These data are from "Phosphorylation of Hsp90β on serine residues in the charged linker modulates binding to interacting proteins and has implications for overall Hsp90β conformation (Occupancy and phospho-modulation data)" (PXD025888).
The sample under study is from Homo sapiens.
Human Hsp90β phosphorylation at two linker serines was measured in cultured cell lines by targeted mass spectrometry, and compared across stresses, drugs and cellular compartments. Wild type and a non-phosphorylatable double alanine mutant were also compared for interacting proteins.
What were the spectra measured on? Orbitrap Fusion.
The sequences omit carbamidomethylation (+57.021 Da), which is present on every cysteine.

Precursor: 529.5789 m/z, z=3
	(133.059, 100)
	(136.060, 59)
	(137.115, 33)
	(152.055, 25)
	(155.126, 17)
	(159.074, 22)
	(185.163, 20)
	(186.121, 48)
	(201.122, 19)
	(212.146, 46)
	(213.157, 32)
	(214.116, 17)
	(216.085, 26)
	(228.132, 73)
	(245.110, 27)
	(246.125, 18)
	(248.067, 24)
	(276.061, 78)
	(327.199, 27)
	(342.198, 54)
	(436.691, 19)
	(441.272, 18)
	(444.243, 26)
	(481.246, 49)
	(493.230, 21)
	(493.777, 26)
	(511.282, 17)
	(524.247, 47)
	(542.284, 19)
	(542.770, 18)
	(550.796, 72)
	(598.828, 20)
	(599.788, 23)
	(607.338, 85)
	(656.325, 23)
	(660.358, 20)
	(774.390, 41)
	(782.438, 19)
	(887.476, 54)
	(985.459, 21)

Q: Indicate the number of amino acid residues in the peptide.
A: Length: 13 residues.

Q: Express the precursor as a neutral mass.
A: 1585.715 Da, obtained as 3 × (m/z − 1.00728).

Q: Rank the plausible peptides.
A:
* DCLNVLNK(+8)S(ph)NEGK(+8) - confident

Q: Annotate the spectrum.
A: 137.115 is y1-H2O, 155.126 is y1, 185.163 is int. VL-CO, 186.121 is int. NV-CO, 212.146 is y2, 213.157 is int. VL, 214.116 is int. NV, 228.132 is int. LN, 248.067 is a2, 276.061 is b2, 327.199 is int. LNV, 436.691 is y7++, 444.243 is y8-H3PO4++, 493.230 is y8++, 493.777 is y9-H3PO4++, 524.247 is y5-H3PO4, 542.770 is y9++, 550.796 is y10-H3PO4++, 599.788 is y10++, 607.338 is y11-H3PO4++, 656.325 is y11++, 660.358 is y6-H3PO4, 774.390 is y7-H3PO4, 887.476 is y8-H3PO4, 985.459 is y8

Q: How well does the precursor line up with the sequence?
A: The m/z should be 529.5787 in theory, so the error is +0.4 ppm.

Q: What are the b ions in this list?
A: b2.